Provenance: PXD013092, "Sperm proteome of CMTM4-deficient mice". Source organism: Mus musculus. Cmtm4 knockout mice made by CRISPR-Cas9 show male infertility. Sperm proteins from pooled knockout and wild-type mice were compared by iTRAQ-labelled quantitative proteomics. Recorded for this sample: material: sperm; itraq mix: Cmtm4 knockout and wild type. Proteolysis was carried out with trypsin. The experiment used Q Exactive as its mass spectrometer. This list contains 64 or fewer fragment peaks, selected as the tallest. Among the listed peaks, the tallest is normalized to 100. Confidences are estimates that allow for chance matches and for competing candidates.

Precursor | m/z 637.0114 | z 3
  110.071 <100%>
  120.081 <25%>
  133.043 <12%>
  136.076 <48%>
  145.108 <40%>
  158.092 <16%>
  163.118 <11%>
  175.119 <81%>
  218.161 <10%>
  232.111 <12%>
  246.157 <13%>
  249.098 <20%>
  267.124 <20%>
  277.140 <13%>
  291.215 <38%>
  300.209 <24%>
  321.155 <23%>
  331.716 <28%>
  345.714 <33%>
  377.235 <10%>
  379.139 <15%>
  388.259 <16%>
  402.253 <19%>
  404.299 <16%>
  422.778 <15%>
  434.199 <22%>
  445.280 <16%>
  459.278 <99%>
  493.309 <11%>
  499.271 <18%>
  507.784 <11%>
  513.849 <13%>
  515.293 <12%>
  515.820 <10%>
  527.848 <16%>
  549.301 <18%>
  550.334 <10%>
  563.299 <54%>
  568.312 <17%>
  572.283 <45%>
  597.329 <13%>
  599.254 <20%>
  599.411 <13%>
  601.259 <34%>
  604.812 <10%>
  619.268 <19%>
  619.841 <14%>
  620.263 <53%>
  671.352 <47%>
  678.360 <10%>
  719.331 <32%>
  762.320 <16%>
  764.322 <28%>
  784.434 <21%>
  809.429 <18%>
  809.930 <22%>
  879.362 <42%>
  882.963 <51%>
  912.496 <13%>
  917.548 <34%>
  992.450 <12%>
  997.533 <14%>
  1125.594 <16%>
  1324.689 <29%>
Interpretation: (itraq4)-FHRPVSEQIVSFYR [secure]
Modifications: an iTRAQ 4-plex tag on the N-terminus | Error: -0.2 ppm | Explained intensity: 41% | Bond coverage: 7 of 13 | Species: Mus musculus | Neutral mass: 1908.012 Da
Explained peaks: imm H at 110.071, imm F at 120.081, imm Y at 136.076, whole tag at 145.108, y1-NH3 at 158.092, y1 at 175.119, y2-NH3 at 321.155, b7²⁺ at 499.271, b8²⁺ at 563.299, b3-NH3 at 568.312, y4 at 572.283, b9²⁺ at 619.841, y5 at 671.352, y6 at 784.434, y13²⁺ at 809.429, y13²⁺ 13C at 809.930, y7 at 912.496, b7 at 997.533, b8 at 1125.594, y11 at 1324.689